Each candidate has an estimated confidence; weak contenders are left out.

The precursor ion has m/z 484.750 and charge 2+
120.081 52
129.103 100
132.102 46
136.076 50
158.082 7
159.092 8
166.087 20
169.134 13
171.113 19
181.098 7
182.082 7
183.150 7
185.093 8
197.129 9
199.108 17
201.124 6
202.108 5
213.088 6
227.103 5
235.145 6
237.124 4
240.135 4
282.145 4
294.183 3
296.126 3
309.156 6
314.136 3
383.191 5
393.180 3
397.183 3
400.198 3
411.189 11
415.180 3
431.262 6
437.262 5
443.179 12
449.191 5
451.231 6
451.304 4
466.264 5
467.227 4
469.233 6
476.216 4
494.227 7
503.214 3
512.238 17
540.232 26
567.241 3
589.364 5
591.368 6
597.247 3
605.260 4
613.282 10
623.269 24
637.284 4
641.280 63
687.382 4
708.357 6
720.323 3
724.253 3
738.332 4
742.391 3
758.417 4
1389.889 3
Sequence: TPPSEEPVL
Confidence: near certain, 99%
Alternatives: none close
Modifications: none; Formula: C43H69N9O16; Explained intensity: 40%; Bonds covered: 6 of 8; Species: Homo sapiens; Neutral mass: 967.485 Da
Peak identities: 132.102: y1, 171.113: a2, 181.098: b2-H2O, 199.108: b2, 282.145: int. PPS, 296.126: int. PSE-H2O, 314.136: int. PSE, 383.191: b4, 411.189: int. PPSE, 443.179: int. PSEE, 494.227: b5-H2O, 512.238: b5, 540.232: int. PPSEE, 613.282: a6, 623.269: b6-H2O, 637.284: int. PPSEEP, 641.280: b6, 720.323: b7-H2O, 738.332: b7

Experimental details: The sample is from Homo sapiens. No protease was used to prepare these peptides. What were the spectra measured on? orbitrap.